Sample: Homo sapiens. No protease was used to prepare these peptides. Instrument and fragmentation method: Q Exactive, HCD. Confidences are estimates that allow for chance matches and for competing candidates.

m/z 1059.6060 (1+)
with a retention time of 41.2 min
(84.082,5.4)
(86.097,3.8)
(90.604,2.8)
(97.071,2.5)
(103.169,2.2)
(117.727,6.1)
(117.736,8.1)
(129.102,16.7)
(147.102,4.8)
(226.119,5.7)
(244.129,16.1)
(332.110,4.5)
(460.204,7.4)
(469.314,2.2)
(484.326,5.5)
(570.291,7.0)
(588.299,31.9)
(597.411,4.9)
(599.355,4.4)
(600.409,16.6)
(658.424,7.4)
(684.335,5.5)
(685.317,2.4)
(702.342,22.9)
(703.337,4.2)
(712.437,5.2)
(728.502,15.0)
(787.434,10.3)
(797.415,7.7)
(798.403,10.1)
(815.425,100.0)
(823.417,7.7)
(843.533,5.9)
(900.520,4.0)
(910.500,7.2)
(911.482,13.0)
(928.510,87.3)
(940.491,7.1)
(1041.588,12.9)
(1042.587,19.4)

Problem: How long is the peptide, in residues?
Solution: 9 residues long.

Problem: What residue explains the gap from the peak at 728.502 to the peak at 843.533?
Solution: The two peaks differ by 115.031; this matches aspartate (D), residue mass 115.027.

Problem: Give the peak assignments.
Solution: 600.409 y5, 728.502 y6, 843.533 y7, 332.110 b3, 460.204 b4, 588.299 b5, 702.342 b6, 815.425 b7, 928.510 b8, 570.291 b5-H2O, 684.335 b6-H2O, 685.317 b6-NH3, 797.415 b7-H2O, 798.403 b7-NH3, 910.500 b8-H2O, 911.482 b8-NH3, 787.434 a7, 900.520 a8, 1041.588 precursor-H2O, 1042.587 precursor-NH3, 244.129 int. DK, 469.314 int. KNII, 484.326 int. KKNI, 84.082 imm. K-NH3, 86.097 imm. L/I

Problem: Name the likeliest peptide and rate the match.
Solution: SEDKKNIIL
ID confidence: near certain, 99%
Could also be: none found

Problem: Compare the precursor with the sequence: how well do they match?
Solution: The error is +1.5 ppm, given a calculated m/z of 1059.6045.

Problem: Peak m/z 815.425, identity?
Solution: The m/z 815.425 peak is b7, meaning the first 7 residues (SEDKKNI), charge 1+.